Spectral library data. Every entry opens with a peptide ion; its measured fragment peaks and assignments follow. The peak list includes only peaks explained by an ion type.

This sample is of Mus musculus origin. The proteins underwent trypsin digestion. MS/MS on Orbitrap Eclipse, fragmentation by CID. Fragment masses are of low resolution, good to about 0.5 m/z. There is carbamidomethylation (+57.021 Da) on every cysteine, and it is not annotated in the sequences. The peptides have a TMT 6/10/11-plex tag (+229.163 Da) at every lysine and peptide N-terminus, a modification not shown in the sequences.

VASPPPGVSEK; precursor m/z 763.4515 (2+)
1039.65(1.00) [y8]
754.57(0.90) [precursor-H2O²⁺]
487.29(0.61) [b3]
1197.55(0.29) [y10]
942.55(0.27) [y7]
400.31(0.23) [b2]
1126.62(0.22) [y9]
748.35(0.20) [y5]
520.31(0.19) [y8²⁺]
691.52(0.17) [y4]
376.27(0.17) [y1]
329.24(0.15) [b1]
459.43(0.15) [a3]
592.33(0.12) [y3]
301.20(0.11) [a1]
Probability correct: 0.99

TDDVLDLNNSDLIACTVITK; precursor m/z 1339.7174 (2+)
888.60(1.00) [b6]
1790.80(0.59) [y14]
1247.57(0.50) [y9]
1021.36(0.49) [y7]
561.25(0.47) [b3]
1657.80(0.32) [b13]
1001.33(0.28) [b7]
773.35(0.28) [b5]
590.38(0.24) [y3]
1248.62(0.23) [y9 isotope]
950.36(0.23) [y6]
660.31(0.21) [b4]
1791.91(0.21) [y14 isotope]
1299.60(0.20) [b10-NH3]
1677.64(0.20) [y13]
1362.78(0.17) [y10]
790.43(0.17) [y5]
Probability correct: 0.99